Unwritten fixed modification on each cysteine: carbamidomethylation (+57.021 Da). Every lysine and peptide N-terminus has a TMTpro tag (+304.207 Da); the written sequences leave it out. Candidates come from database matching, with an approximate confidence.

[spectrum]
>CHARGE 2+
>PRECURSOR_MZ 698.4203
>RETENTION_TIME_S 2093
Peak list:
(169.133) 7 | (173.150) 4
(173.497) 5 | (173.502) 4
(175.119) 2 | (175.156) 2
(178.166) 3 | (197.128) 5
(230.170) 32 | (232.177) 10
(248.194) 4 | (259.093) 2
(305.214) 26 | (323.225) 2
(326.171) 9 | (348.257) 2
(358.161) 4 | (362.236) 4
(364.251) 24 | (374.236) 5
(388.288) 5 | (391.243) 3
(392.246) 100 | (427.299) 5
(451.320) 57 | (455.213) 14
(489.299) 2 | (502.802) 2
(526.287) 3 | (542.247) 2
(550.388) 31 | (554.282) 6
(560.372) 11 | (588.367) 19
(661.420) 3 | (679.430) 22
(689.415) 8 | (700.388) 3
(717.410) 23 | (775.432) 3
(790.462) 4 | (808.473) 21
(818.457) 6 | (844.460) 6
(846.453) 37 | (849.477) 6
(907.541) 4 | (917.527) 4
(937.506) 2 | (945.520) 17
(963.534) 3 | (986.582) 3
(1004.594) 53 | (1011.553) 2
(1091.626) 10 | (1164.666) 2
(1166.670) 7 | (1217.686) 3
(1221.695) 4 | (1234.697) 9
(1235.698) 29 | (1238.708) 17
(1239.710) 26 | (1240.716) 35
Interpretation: SPVEEVK [confident, 99%]
Modified residues: only the fixed ones | Molecular formula: C50[13C]14H108N10[15N]4O19 | Error: -0.4 ppm | Residues whose order the peaks leave open: none
Explained peaks:
  392.25 b1
  451.32 y1
  1004.59 y6
  846.45 b5
  550.39 y2
  305.21 intact tag
  364.25 a1
  717.41 b4
  679.43 y3
  808.47 y4
  588.37 b3
  945.52 b6
  455.21 internal PVEE
  560.37 a3
  326.17 internal PVE
  689.42 precursor-H2O²⁺
  169.13 internal PV-CO
  554.28 internal PVEEV
  818.46 a5
  197.13 internal PV
  917.53 a6
  790.46 y4-H2O
  358.16 internal VEE
  907.54 y5
  661.42 y3-H2O
  986.58 y6-H2O
  502.80 y6²⁺
  489.30 b2
  259.09 internal EE

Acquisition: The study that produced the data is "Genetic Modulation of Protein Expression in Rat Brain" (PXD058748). Species of origin: Rattus norvegicus. Sample details: material: whole brain. enzyme=trypsin. The spectra come from Orbitrap Fusion, and fragmentation was by HCD.